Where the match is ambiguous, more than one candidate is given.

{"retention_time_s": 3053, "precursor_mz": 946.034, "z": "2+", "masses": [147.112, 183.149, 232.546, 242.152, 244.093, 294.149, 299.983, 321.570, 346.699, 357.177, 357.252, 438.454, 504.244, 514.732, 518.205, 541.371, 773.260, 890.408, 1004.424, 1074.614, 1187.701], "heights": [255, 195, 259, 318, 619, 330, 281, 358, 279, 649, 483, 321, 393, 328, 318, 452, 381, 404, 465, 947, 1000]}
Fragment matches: 147.112 y1+ +K, 357.252 y3+ +PL, 541.371 y5+ +IA, 1074.614 y10+, 1187.701 y11+ +L, 244.093 b2+ +QD, 357.177 b3+ +L, 504.244 b4+ +F
Candidate peptides:
#1 QDLFSLLGVDYVIAPLK (firm)
Modifications: none | Chemical formula: C90H143N19O25 | Calculated monoisotopic mass: 1890.0503 Da | Observed mass: 1890.053 Da

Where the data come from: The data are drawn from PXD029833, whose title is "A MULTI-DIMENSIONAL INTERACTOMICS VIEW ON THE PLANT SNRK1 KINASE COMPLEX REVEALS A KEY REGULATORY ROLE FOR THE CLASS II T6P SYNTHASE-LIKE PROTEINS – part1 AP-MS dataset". The sample was sourced from Arabidopsis thaliana. The proteins had been digested by trypsin.